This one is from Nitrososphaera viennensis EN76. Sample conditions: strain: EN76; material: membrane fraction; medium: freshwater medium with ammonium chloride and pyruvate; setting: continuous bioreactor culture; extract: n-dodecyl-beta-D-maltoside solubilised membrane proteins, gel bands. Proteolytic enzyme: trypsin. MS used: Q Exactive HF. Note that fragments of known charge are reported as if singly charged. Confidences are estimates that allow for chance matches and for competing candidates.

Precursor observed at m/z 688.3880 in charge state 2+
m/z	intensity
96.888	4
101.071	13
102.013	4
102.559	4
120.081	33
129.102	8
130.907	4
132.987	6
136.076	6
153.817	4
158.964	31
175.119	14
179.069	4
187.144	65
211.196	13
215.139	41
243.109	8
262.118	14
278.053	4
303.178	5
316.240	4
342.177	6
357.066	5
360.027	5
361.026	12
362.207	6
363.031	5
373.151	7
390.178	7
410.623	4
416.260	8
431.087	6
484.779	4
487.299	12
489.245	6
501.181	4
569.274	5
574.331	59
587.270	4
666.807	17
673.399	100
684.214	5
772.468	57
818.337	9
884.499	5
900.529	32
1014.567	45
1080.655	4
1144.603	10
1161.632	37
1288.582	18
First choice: TLFNQVVSALQR 99%
Modified residues: none
Formula: C61H102N18O18
Intensity explained: 73%
Backbone bonds with an ion: 10 of 11
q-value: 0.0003
Species: Nitrososphaera viennensis
Residues whose order the peaks leave open: T1-L2
Fragment matches: 175.119 y1+, 303.178 y2+, 416.260 y3+, 487.299 y4+, 574.331 y5+, 673.399 y6+, 772.468 y7+, 900.529 y8+, 1014.567 y9+, 1161.632 y10+, 215.139 b2+, 362.207 b3+, 1144.603 y10-NH3+, 187.144 a2+, 243.109 internal-NQ, 262.118 internal-FN, 342.177 internal-NQV, 390.178 internal-FNQ, 489.245 internal-FNQV, 101.071 imm Q, 120.081 imm F